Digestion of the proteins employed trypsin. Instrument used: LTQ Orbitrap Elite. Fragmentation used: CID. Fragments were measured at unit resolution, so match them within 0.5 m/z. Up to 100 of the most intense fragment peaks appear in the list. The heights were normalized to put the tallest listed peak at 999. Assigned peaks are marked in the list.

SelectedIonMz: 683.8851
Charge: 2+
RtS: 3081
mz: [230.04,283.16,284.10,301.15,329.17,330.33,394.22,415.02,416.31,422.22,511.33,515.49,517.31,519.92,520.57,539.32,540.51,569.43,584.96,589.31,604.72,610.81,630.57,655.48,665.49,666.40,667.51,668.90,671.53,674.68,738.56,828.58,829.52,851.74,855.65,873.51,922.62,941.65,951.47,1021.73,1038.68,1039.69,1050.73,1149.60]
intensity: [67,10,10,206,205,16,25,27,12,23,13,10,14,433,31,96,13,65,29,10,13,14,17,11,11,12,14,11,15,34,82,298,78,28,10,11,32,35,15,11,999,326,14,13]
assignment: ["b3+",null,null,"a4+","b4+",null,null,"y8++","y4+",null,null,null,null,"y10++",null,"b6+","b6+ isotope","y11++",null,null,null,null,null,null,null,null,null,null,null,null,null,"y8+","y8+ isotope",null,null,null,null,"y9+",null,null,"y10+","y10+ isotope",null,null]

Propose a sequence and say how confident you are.
GGDVPLPTDVVVAK
Reliability: confident

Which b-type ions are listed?
b3, b4 and b6.

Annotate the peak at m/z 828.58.
That's y8+ at m/z 828.58, in other words the last 8 residues (PTDVVVAK), charge 1+.

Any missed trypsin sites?
Count: 0.

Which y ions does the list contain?
y4, y8, y9, y10 and y11.